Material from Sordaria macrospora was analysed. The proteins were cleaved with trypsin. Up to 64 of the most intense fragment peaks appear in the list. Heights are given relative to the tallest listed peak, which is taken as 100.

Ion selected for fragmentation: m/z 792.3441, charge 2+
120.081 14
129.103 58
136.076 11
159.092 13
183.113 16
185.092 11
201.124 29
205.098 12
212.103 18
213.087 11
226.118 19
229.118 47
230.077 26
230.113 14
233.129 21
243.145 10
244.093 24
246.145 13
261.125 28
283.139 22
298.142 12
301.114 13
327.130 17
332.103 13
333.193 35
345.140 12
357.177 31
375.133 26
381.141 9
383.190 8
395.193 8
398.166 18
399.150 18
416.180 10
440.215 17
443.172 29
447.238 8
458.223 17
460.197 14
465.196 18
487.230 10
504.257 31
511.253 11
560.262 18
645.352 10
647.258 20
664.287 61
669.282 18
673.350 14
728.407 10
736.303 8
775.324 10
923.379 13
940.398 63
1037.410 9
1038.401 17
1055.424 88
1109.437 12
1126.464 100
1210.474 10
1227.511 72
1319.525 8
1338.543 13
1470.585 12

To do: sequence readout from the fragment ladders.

Precursor: m/z 792.3441; charge: 2+; neutral mass: 1582.674 Da.

y ladder, read from the C-terminal end, beginning with water plus a proton (19.018):
y1 205.098: +186.080 = W
y2 333.193: +128.095 = K
y3 447.238: +114.045 = N
y4 504.257: +57.019 = G
y5 664.287: +160.030 = C(+57.02)
y7 940.398: +276.111 = a gap, perhaps E + F
y8 1055.424: +115.026 = D
y9 1126.464: +71.040 = A
y10 1227.511: +101.047 = T
y12 1470.585: +243.074 = a gap, perhaps D + Q, or E + N
Difference between MH+ and the last y ion: 113.10 = L/I

With a proton (1.007) as the starting point, the b ladder from the N-terminus reads:
b2 229.118: +228.111 = a gap, perhaps D + L/I, or E + V, or M + P
b3 357.177: +128.059 = Q
b4 458.223: +101.046 = T

Given the precursor mass, the b ion at 229.118 and the y ion at 1470.585 break bonds that are 115.01 apart: D

Result: LDQTAD[gap 276.111]C[Carbamidomethyl]GNKW, incomplete where a mass is shown. L is written for L/I.

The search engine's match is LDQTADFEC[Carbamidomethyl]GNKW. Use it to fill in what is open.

276.111: FE, 276.111 by calculation
Whole peptide: calculated 1582.672 Da, measured 1582.674.

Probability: 99%
What each peak is: 1126.464 = y(9) | 1055.424 = y(8) | 1227.511 = y(10) | 940.398 = y(7) | 664.287 = y(5) | 229.118 = b(2) | 333.193 = y(2) | 357.177 = b(3) | 504.257 = y(4) | 201.124 = a(2) | 244.093 = int. DQ | 647.258 = y(5)-17 | 212.103 = int. QT-18 | 669.282 = y(11)-18^2+ | 440.215 = b(4)-18 | 1038.401 = y(8)-17 | 458.223 = b(4) | 327.130 = int. DQT-18 | 460.197 = int. C[Carbamidomethyl]GNK | 120.081 = Imm-F | 230.113 = int. QT | 923.379 = y(7)-17 | 332.103 = int. C[Carbamidomethyl]GN | 159.092 = Imm-W | 1338.543 = y(11)-17 | 205.098 = y(1) | 1470.585 = y(12) | 345.140 = int. DQT | 1109.437 = y(9)-17 | 511.253 = b(5)-18 | 775.324 = y(6)-18 | 487.230 = y(4)-17 | 416.180 = int. DQTA | 243.145 = int. NK | 1210.474 = y(10)-17 | 1037.410 = y(8)-18 | 447.238 = y(3)